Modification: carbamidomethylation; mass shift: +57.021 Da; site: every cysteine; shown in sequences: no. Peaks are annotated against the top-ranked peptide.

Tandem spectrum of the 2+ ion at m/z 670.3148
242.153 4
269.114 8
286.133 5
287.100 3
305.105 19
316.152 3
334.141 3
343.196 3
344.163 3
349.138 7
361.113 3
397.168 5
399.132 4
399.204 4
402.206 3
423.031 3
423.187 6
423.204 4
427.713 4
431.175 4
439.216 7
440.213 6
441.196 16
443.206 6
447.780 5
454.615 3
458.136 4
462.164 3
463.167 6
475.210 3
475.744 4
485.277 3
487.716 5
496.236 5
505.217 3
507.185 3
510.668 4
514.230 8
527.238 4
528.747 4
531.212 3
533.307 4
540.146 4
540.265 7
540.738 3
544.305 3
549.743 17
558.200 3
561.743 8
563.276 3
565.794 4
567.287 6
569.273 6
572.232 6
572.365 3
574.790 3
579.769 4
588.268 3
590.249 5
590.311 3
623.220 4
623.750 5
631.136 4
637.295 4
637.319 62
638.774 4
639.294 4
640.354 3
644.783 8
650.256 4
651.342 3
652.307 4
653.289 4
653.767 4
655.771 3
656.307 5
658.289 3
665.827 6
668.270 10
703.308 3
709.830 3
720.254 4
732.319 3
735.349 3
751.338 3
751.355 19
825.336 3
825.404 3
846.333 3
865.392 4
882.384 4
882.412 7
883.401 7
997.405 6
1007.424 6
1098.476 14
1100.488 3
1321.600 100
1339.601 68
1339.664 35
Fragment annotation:
y5	637.32
y6	751.36
y9(2+)	549.74
b4-NH3	441.20
y9	1098.48
y7	882.41
y4	540.27
b8-H2O	883.40
y3	439.22
b5-NH3	572.23
b4-H2O	440.21
y7-NH3	865.39
b2	242.15
int TDMN	462.16
b3	343.20
y9-H2O(2+)	540.74
b6	703.31
Top candidate: QLTDMNPTYEK
Confidence: very high, 99%
Modifications: none; Theoretical neutral mass: 1338.6126 Da; Error: +1.8 ppm; Explained intensity: 25%; Cleavages seen: 7 of 10; Measured neutral mass: 1338.615 Da

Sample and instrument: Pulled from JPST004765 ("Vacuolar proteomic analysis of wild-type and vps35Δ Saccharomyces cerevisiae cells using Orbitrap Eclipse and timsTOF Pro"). Source organism: Saccharomyces cerevisiae. Sample conditions: strain: BY4741; material: isolated vacuoles; genotype: wild type; time: stationary phase. Proteins were subjected to digestion with trypsin.